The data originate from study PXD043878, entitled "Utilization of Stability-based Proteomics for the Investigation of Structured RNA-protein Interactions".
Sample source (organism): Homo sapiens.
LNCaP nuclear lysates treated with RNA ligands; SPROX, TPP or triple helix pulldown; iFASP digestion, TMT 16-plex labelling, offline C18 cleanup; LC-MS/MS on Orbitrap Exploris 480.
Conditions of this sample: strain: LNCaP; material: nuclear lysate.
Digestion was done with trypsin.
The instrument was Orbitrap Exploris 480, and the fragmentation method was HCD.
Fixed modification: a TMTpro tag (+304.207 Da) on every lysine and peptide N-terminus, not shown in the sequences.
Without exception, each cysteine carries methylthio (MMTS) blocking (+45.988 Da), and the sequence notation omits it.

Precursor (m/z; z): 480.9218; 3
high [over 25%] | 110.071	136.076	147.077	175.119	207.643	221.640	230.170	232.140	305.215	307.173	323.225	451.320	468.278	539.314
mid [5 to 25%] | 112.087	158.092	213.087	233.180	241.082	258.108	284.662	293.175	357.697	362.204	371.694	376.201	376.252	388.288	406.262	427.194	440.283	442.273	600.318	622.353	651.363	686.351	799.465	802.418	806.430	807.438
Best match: HGNEVCK
Confidence in the match: 99%
Runners-up: none
Calculated mass: 1439.7510 Da
Precursor mass error: -5.2 ppm
Cleavages seen: 5 of 6
From protein: Arf-GAP domain and FG repeat-containing protein 1 (AGFG1, P52594)
Species: Homo sapiens
Measured neutral mass: 1439.744 Da
Order not shown by the fragments: G2-N3
Ions assigned: 110.071: immonium H, 221.640: b1²⁺, 305.215: tag ion, 307.173: b3²⁺, 371.694: b4²⁺, 442.273: b1, 451.320: y1, 600.318: y2